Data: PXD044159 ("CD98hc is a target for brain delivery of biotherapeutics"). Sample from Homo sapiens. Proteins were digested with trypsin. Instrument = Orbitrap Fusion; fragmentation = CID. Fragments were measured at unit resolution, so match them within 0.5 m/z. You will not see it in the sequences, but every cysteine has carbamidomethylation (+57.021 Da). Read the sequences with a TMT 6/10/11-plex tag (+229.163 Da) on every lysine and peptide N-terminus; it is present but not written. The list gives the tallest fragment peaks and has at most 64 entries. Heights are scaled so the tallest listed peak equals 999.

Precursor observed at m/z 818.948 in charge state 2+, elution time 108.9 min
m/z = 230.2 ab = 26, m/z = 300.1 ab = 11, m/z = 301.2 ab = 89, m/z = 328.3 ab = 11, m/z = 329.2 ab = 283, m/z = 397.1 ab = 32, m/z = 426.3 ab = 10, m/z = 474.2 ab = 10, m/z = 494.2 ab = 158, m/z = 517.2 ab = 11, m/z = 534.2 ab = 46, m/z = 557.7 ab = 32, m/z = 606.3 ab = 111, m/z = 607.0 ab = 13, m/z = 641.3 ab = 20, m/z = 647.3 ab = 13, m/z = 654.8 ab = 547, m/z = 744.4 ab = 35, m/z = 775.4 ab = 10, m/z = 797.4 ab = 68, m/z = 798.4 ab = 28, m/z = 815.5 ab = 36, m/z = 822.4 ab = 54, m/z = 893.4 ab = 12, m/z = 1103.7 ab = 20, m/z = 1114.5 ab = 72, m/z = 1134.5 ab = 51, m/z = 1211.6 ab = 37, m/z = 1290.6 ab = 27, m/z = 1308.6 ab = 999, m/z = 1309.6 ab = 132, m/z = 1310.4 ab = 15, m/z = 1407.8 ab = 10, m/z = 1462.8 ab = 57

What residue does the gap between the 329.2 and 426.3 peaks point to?
It works out to 97.1, which fits proline (P) (residue mass 97.1).

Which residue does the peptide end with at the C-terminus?
Arginine [R].

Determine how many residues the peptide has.
Number of residues: 13.

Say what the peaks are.
mz,ion
534.2,y4
647.3,y5
744.4,y6
815.5,y7
1114.5,y10
557.7,y10²⁺
1211.6,y11
606.3,y11²⁺
1308.6,y12
654.8,y12²⁺
329.2,b1
426.3,b2
822.4,b6
893.4,b7
1103.7,b9
1462.8,b12
517.2,y4-NH3
797.4,y7-H2O
1290.6,y12-H2O
301.2,a1
1309.6,y12 13C

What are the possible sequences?
VPPPSDAPLPFDR 99%

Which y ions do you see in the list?
y4, y5, y6, y7, y10, y11 and y12.

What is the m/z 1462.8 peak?
At m/z 1462.8: b12, corresponding to the first 12 residues (VPPPSDAPLPFD), charge 1+.

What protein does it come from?
Complement C1q tumor necrosis factor-related protein 5 (C1QTNF5, Q9BXJ0), residues 115 to 127.

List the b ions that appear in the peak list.
b1, b2, b6, b7, b9 and b12.